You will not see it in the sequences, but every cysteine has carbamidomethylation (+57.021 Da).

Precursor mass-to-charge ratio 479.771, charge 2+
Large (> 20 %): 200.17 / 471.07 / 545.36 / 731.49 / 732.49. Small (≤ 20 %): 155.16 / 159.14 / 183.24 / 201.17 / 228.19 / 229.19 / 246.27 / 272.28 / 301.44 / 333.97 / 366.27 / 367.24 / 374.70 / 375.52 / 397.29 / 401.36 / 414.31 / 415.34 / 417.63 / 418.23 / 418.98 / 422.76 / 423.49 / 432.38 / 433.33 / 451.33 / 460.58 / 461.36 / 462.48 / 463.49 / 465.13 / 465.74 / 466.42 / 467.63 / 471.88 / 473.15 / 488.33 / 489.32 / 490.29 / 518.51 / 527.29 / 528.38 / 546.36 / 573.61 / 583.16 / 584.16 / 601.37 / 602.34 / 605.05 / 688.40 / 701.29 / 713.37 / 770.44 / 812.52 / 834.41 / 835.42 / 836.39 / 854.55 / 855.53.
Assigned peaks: 159.14 = imm. W; 200.17 = a(2); 228.19 = b(2); 246.27 = y(2); 366.27 = y(6)^2; 414.31 = b(3); 422.76 = y(7)^2; 432.38 = y(4); 433.33 = y(4)+i; 471.07 = precursor-H2O^2; 545.36 = y(5); 546.36 = y(5)+i; 713.37 = b(6); 731.49 = y(6); 732.49 = y(6)+i
First choice: NLWLGEVK
Probability: 0.99
Mods: none
Chemical formula: C45H71N11O12
Calculated mass: 957.5284 Da
Share of listed intensity explained: 69%
Backbone bonds with an ion: 5 of 7
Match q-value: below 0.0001
Measured neutral mass: 957.527 Da
Order not fixed by the main ion series: G5-E6, V7-K8

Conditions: Biological source: Magallana gigas. Sample conditions: material: gill mitochondria; extract: phosphoprotein-enriched mitochondrial proteins. The digest was prepared with trypsin. Expect fragment mass errors of up to 0.5 m/z.